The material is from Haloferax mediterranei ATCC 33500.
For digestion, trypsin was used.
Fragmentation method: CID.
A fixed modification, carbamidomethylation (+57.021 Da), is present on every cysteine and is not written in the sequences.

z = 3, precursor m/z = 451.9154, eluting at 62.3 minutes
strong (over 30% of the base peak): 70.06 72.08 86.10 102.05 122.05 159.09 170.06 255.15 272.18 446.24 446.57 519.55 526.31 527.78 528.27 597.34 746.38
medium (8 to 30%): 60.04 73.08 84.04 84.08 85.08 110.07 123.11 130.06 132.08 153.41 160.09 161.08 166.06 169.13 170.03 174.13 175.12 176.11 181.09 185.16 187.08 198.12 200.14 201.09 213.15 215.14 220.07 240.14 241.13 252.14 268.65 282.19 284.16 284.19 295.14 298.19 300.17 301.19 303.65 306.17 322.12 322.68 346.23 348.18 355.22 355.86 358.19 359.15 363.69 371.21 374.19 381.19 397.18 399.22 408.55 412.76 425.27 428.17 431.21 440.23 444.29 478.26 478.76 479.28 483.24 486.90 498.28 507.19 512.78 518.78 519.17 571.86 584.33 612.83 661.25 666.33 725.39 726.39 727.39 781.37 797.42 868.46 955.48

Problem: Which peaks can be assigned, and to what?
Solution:
175.12,y1 +R
425.27,y3 +LH
526.31,y4 +T
597.34,y5 +A
726.39,y6 +E
797.42,y7 +A
399.22,y7²⁺
868.46,y8 +A
955.48,y9 +S
478.26,y9²⁺
527.78,y10²⁺ +V
584.33,y11²⁺ +I
300.17,b2 +WI
518.78,y10-H2O²⁺
272.18,a2
446.24,prec-NH3³⁺
359.15,internal-SAAE
72.08,imm V
84.04,imm E-H2O
86.10,imm L/I
102.05,imm E
159.09,imm W
73.08,imm V M+1
160.09,imm W M+1

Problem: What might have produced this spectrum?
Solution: WIVSAAEATLHR, 99%

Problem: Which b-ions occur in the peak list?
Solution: b2.

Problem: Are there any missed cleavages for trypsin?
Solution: Zero missed sites.

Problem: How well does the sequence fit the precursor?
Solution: A theoretical m/z of 451.9140 puts the error at +3.2 ppm.

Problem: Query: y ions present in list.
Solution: y1, y3, y4, y5, y6, y7, y8, y9, y10 and y11.